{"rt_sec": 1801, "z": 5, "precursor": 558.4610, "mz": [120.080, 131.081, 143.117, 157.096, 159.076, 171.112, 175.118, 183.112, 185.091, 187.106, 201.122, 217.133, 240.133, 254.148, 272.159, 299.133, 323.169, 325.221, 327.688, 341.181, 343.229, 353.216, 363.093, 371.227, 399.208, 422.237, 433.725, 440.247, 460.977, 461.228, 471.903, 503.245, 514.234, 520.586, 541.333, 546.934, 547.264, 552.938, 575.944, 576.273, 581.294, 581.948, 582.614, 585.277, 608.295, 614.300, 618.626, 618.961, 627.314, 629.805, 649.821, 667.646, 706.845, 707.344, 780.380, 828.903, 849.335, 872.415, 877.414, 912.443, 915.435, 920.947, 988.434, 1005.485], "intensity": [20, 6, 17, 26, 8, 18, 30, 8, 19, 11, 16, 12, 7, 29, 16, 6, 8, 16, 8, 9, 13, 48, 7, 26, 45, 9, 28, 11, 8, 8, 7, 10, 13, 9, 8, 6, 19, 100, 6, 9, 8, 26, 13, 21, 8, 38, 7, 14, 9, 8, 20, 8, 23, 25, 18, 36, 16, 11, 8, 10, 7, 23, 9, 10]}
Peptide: [Acetyl]-ASASAGSC[Carbamidomethyl]DVPSPFNHRPGSHLDSHR
Assignment confidence: highly likely
Mods: acetylation on the N-terminus and carbamidomethylation on C8
Molecular formula: C115H174N40O40S
Theoretical neutral mass: 2787.2532 Da
Explained intensity: 51%
Bonds covered: 12 of 25
Source protein: Drebrin (DBN1, Q16643)
Protein positions: 301-326
Species: Homo sapiens
Measured neutral mass: 2787.269 Da
Residues whose order the peaks leave open: A1-V10, P18-H21, S24-H25
Marked peaks: 552.938 [y14+++], 399.208 [y3], 614.300 [y16+++], 828.903 [y14++], 175.118 [y1], 581.948 [y15+++], 157.096 [int PS-CO], 707.344 [y12++ iso1], 706.845 [y12++], 920.947 [y16++], 649.821 [y11++], 120.080 [F immonium], 185.091 [int PS], 780.380 [y13++], 514.234 [y4], 872.415 [y15++], 503.245 [y9++], 1005.485 [y9], 627.314 [y5], 520.586 [y13+++], 159.076 [int SA], 581.294 [y10++], 363.093 [int SC[Carbamidomethyl]D], 131.081 [int SA-CO]

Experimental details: The origin of the sample is Homo sapiens. Ions fragmented via HCD.